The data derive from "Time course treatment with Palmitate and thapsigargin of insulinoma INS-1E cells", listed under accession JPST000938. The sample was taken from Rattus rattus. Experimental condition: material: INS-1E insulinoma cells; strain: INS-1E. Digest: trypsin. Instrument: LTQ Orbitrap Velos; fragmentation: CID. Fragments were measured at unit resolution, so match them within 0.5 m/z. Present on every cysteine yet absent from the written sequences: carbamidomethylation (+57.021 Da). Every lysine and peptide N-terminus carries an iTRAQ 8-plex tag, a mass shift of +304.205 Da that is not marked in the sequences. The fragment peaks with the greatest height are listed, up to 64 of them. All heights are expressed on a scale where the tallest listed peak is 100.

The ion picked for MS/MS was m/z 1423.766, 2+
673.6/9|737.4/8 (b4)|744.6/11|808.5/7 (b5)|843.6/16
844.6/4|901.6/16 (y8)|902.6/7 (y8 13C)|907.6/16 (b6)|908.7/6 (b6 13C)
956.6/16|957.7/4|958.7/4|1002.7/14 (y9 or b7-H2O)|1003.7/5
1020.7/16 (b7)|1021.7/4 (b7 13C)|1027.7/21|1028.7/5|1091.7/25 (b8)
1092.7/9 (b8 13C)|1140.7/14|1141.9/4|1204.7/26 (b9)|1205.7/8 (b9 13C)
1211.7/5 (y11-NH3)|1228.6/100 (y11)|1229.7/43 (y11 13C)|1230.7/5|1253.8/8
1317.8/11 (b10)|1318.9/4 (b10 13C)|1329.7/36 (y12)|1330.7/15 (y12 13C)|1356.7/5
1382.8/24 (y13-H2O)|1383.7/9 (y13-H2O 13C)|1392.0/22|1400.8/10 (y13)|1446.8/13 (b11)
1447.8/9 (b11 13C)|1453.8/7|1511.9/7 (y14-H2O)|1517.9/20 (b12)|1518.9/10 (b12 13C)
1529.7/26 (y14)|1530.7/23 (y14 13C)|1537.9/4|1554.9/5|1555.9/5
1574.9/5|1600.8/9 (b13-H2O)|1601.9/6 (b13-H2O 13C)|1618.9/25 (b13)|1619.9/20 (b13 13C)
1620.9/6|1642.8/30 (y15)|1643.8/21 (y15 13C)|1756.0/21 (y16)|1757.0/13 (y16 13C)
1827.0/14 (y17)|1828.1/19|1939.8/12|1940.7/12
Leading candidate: M[+15.9949]GVEAVLALLEATPETPACVVSLR (0.99)
Monoisotopic mass: 2845.5236 Da | Matched intensity: 75% | Cleavages seen: 11 of 23 | Precursor neutral mass: 2845.517 Da | Order taken from the database: M1-E4, P14-T16, P17-R24